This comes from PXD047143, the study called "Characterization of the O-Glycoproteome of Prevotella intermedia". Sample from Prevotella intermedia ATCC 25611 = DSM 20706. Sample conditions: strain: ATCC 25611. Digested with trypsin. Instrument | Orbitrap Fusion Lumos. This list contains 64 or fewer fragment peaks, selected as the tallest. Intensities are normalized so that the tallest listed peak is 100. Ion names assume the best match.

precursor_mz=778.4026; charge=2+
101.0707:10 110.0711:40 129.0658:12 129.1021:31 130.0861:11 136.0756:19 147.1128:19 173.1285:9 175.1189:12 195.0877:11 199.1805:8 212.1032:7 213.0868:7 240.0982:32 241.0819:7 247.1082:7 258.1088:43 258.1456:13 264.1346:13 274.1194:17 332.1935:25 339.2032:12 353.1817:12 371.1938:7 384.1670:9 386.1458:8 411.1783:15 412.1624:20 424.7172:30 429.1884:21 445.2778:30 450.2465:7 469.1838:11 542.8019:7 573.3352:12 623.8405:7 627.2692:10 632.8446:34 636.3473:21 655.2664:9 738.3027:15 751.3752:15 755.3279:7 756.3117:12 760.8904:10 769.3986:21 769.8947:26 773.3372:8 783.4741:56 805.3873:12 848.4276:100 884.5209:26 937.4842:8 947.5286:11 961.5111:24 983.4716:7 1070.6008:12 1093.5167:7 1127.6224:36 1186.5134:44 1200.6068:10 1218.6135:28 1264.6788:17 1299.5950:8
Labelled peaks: 147.1128 is y1 +K | 332.1935 is y3 +GQ | 445.2778 is y4 +L | 573.3352 is y5 +Q | 783.4741 is y7 +PL | 884.5209 is y8 +T | 1070.6008 is y9 +W | 1127.6224 is y10 +G | 1264.6788 is y11 +H | 632.8446 is y11^2 | 429.1884 is b3 +QYH | 773.3372 is b6 +GWT | 983.4716 is b8 +PL | 129.1021 is y1-H2O | 130.0861 is y1-NH3 | 258.1456 is y2-NH3 | 623.8405 is y11-H2O^2 | 274.1194 is b2-H2O | 411.1783 is b3-H2O | 412.1624 is b3-NH3 | 469.1838 is b4-NH3 | 655.2664 is b5-NH3 | 755.3279 is b6-H2O | 756.3117 is b6-NH3 | 1093.5167 is b9-H2O | 101.0707 is a1 | 264.1346 is a2 | 769.3986 is parent-H2O^2 | 769.8947 is parent-NH3^2 | 195.0877 is internal-HG | 339.2032 is internal-PLQ | 110.0711 is imm(H) | 136.0756 is imm(Y)
Proposed peptides:
1. QYHGWTPLQLGQK: 99%
PTMs: none
Elemental formula: C72H106N20O19
Calculated mass: 1554.7943 Da
Precursor mass error: -2.4 ppm
Observed mass: 1554.791 Da
Order taken from the database: Q1-Y2, P7-L8, G11-Q12